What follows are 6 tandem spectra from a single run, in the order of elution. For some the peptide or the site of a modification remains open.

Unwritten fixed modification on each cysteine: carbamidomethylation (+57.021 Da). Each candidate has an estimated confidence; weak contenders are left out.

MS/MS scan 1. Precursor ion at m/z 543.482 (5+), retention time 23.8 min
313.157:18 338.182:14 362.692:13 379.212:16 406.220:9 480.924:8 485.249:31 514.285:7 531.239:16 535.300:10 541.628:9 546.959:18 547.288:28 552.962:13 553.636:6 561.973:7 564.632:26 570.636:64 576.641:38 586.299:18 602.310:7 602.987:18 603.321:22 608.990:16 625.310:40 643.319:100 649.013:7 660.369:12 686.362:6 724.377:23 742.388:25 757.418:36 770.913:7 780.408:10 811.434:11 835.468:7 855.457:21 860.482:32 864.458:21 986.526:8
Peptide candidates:
#1 APAAEKPVEKPGHQVTSPFVGTFYR (90%)
Calculated mass: 2712.4024 Da
Peaks accounted for: y2 = 338.18; y3 = 485.25; y4 = 586.30; y5 = 643.32; y6 = 742.39; b14^3 = 480.92; b17^2 = 864.46; b17^3 = 576.64; b18^3 = 608.99; y5-18 = 625.31; y5-18^2 = 313.16; y6-18 = 724.38; y6-18^2 = 362.69; b17-18^2 = 855.46

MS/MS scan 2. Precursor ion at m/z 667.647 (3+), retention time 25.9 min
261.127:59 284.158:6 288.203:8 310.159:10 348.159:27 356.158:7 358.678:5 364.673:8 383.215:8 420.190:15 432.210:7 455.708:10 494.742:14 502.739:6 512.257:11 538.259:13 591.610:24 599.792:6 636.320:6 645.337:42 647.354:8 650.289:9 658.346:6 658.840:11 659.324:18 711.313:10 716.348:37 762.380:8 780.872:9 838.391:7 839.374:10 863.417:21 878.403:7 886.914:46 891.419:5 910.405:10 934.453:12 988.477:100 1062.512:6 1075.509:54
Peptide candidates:
#1 DLPDSGK(+226.08)QAFGFEAHR (85%)
Calculated mass: 1999.9210 Da | Source protein: Sigma-70 family RNA polymerase sigma factor (HNV28_24260, A0A7Y4ILC7)
Peaks accounted for: y3 = 383.22; y4 = 512.26; y5 = 659.32; y6 = 716.35; y6^2 = 358.68; y7 = 863.42; y7^2 = 432.21; y8 = 934.45; y9 = 1062.51; y12^2 = 780.87; y13^2 = 838.39; y14^2 = 886.91; y14^3 = 591.61; y14-17^2 = 878.40; PDSGK(+226.08) internal = 711.31; PDSGK(+226.08)Q internal = 839.37

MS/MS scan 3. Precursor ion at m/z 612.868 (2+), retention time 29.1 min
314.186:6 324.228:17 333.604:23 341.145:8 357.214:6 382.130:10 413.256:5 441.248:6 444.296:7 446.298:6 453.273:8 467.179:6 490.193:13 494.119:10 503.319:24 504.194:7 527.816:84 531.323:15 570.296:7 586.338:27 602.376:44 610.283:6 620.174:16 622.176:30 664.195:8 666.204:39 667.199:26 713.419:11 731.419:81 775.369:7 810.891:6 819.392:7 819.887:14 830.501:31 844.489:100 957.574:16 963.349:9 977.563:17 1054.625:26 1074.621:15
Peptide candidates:
#1 AVPILEASGLVR (90%)
Calculated mass: 1223.7238 Da
Peaks accounted for: y4 = 444.30; y5 = 531.32; y8 = 844.49; y9 = 957.57; y10 = 1054.63; y10^2 = 527.82; PIL internal = 324.23; SGLV internal = 357.21; PILE internal = 453.27

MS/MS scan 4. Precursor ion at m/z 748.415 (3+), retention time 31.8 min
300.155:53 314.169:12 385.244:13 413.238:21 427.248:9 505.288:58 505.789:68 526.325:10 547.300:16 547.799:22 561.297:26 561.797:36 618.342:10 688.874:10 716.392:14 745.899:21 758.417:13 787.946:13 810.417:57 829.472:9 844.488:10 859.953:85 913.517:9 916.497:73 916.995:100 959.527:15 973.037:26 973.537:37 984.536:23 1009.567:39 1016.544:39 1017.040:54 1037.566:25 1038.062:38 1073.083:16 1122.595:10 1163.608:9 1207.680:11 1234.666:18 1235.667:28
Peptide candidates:
#1 FQQVRPDLHIPPEIEAVVR (60%)
Peaks accounted for: y9 = 1009.57; y9^2 = 505.29; b9^2 = 561.30; b10 = 1234.67; y9^2 iso1 = 505.79; b9^2 iso1 = 561.80

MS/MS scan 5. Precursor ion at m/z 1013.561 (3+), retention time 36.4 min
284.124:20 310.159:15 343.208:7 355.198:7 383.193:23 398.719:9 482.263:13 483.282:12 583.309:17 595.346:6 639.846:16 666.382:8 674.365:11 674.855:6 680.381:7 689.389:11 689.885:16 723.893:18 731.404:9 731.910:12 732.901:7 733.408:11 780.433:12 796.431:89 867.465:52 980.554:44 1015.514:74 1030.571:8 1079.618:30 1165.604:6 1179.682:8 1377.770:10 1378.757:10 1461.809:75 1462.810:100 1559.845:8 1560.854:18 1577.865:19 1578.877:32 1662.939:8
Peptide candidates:
#1 KSPAVQAEK(+226.08)LVSIPADVVLAPQVEAPR (30%)
#2 K(+226.08)SPAVQAEKLVSIPADVVLAPQVEAPR (10%)
The fragments leave the site open.
Peaks accounted for (best match): y3 = 343.21; y7 = 796.43; y7^2 = 398.72; y8 = 867.47; y9 = 980.55; y10 = 1079.62; y14 = 1461.81; y14^2 = 731.40; b9 = 1165.60; b9^2 = 583.31; b10^2 = 639.85; b11 = 1377.77; b11^2 = 689.39; b12^2 = 732.90; b13 = 1577.87; y9-17^2 = 482.26; y13-17^2 = 674.37; b11-18^2 = 680.38; b12-18^2 = 723.89; b13-18 = 1559.85; b13-17 = 1560.85; b13-18^2 = 780.43; PAD internal = 284.12; SPAV internal = 355.20; PADV internal = 383.19; PADVVL internal = 595.35; b11^2 iso1 = 689.89; y14^2 iso1 = 731.91; b12^2 iso1 = 733.41; y14 iso1 = 1462.81; b13 iso1 = 1578.88

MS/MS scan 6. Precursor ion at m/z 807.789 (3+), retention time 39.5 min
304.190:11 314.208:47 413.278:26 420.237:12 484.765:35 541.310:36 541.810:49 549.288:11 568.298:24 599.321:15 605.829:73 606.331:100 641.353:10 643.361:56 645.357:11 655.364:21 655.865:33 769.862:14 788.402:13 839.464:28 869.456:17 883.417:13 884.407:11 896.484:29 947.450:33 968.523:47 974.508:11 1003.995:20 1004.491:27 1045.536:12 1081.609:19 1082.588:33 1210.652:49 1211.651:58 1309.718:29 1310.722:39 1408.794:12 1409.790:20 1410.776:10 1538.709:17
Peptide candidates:
#1 IAQALGSIGAVTGVVWGPPDLLER with an M+2 precursor (60%)
Peaks accounted for: y5 = 645.36; y7 = 839.46; y7^2 = 420.24; y8 = 896.48

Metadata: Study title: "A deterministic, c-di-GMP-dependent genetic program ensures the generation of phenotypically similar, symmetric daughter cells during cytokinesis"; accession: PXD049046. The sample under study is from Myxococcus xanthus. Sample details: material: cells; treatment: biotin 100 µM and cephalexin 35 µg/ml; time: 4 h; medium: 1% CTT liquid medium; extract: streptavidin enrichment of biotinylated proteins, on-bead tryptic digest. The enzyme used for digestion was trypsin. The instrument in this experiment was Orbitrap Exploris 480; ions were fragmented by HCD.